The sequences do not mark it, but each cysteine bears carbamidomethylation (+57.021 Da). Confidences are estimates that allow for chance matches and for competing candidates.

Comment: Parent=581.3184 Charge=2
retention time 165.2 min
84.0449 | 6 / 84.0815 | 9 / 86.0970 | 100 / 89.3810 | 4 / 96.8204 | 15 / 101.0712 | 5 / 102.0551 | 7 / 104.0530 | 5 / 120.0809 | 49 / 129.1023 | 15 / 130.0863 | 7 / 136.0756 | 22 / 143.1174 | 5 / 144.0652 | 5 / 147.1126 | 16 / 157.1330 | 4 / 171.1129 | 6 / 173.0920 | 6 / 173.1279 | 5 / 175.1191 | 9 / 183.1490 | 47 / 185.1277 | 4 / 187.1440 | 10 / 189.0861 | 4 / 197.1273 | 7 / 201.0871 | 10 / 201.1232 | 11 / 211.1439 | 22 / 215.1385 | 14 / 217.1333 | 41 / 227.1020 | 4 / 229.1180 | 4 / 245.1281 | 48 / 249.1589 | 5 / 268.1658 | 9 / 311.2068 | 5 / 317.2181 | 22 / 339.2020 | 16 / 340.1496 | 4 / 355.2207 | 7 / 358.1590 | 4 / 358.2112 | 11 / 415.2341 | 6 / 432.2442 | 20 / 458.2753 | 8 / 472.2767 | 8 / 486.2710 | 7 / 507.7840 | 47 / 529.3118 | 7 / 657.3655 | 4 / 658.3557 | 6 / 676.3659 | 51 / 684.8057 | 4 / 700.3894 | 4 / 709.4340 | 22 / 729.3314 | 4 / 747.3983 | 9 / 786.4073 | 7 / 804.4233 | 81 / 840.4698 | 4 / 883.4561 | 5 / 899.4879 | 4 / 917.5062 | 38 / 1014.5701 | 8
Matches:
#1 FPIGAPFN(+0.98)GLK - 95%
Calculated monoisotopic mass: 1160.6230 Da
Backbone bonds with an ion: 8 of 10
Precursor neutral mass: 1160.622 Da
Order not fixed by the main ion series: P6-F7, G9-L10
Annotation:
- immonium K-NH3, 84.0815
- immonium L/I, 86.0970
- immonium F, 120.0809
- y1-H2O, 129.1023
- y1-NH3, 130.0863
- int. IG-CO, 143.1174
- y1, 147.1126
- int. IG, 171.1129
- int. PI-CO, 183.1490
- int. PI, 211.1439
- a2, 217.1333
- b2, 245.1281
- int. PIG, 268.1658
- y3, 317.2181
- int. PIGA, 339.2020
- b3, 358.2112
- b4, 415.2341
- y4, 432.2442
- a5, 458.2753
- b5, 486.2710
- y10²⁺, 507.7840
- y6, 676.3659
- y7, 747.3983
- y8, 804.4233
- y9, 917.5062
- y10, 1014.5701

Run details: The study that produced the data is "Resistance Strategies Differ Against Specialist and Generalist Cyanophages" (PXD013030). Conditions of this sample: organism: Synechococcus; treatment: cyanophage infection. The proteins were cleaved with trypsin. Acquisition: HCD on Q Exactive.